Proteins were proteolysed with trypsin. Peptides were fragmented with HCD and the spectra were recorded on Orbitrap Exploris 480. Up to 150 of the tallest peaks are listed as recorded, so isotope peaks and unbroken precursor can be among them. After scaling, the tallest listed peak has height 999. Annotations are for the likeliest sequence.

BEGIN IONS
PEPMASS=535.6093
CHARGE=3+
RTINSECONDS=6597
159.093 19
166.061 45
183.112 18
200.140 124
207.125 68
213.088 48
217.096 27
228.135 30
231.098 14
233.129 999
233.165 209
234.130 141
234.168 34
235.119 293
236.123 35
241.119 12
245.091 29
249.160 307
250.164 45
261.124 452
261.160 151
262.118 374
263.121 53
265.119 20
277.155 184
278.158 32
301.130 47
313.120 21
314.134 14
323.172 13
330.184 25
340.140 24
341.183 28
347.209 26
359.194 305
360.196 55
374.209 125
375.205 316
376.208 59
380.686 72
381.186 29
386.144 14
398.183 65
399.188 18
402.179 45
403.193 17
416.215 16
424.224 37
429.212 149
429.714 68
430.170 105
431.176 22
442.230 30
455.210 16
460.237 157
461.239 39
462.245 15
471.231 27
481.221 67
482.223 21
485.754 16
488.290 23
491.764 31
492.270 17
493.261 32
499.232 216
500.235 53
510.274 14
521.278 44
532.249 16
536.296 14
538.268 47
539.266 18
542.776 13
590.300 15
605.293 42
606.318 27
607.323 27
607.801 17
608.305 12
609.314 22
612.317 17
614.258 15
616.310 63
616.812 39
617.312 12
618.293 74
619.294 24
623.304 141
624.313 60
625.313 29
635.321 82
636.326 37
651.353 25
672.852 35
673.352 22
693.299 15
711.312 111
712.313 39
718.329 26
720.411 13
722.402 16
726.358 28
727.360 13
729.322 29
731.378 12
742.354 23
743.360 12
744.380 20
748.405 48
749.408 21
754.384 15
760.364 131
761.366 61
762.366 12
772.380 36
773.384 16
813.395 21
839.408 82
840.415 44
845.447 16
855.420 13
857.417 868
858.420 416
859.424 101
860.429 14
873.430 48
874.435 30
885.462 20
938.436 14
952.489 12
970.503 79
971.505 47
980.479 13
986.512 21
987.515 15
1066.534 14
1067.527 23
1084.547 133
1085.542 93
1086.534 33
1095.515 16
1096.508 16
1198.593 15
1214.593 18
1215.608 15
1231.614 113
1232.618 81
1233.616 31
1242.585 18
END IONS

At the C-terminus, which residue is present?
That is lysine (K).

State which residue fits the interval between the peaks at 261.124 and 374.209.
Taking the difference yields 113.085, in agreement with leucine or isoleucine (L/I), residue mass 113.084.

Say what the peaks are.
359.194,y3+ +PDK
460.237,y4+ +T
623.304,y5+ +Y
760.364,y6+ +H
380.686,y6++
857.417,y7+ +P
429.212,y7++
970.503,y8+ +I
485.754,y8++
1084.547,y9+ +N
542.776,y9++
1231.614,y10+ +F
616.310,y10++
672.852,y11++ +L
754.384,y12++ +Y
261.124,b2+ +PY
374.209,b3+ +L
521.278,b4+ +F
635.321,b5+ +N
748.405,b6+ +I
491.764,b8++ +PH
341.183,y3-H2O+
442.230,y4-H2O+
605.293,y5-H2O+
742.354,y6-H2O+
839.408,y7-H2O+
952.489,y8-H2O+
1066.534,y9-H2O+
1067.527,y9-NH3+
1214.593,y10-NH3+
607.801,y10-NH3++
618.293,b5-NH3+
731.378,b6-NH3+
233.129,a2+
607.323,a5+
720.411,a6+
200.140,int. NI-CO
207.125,int. PH-CO
213.088,int. PD
228.135,int. NI
233.165,int. LF-CO
235.119,int. PH
249.160,int. YL-CO
261.160,int. LF
262.118,int. FN
265.119,int. YT
277.155,int. YL
301.130,int. HY
314.134,int. TPD
375.205,int. LFN
398.183,int. PHY
402.179,int. HYT
424.224,int. YLF
462.245,int. NIPH
488.290,int. LFNI
499.232,int. PHYT
538.268,int. YLFN
711.312,int. PHYTPD
234.130,a2+ M+1
234.168,int. LF-CO M+1
236.123,int. PH M+1
250.164,int. YL-CO M+1
263.121,int. FN M+1
278.158,int. YL M+1
360.196,y3+ M+1
376.208,int. LFN M+1
381.186,y6++ M+1
399.188,int. PHY M+1
429.714,y7++ M+1
461.239,y4+ M+1
492.270,b8++ M+1
500.235,int. PHYT M+1
539.266,int. YLFN M+1
608.305,y10-NH3++ M+1
616.812,y10++ M+1
617.312,y10++ M+2
619.294,b5-NH3+ M+1
624.313,y5+ M+1
625.313,y5+ M+2
636.326,b5+ M+1
673.352,y11++ M+1
712.313,int. PHYTPD M+1
743.360,y6-H2O+ M+1
749.408,b6+ M+1
761.366,y6+ M+1
762.366,y6+ M+2
840.415,y7-H2O+ M+1
858.420,y7+ M+1
859.424,y7+ M+2
860.429,y7+ M+3
971.505,y8+ M+1
1085.542,y9+ M+1
1232.618,y10+ M+1
1233.616,y10+ M+2

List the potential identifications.
PYLFNIPHYTPDK
Confidence: almost certain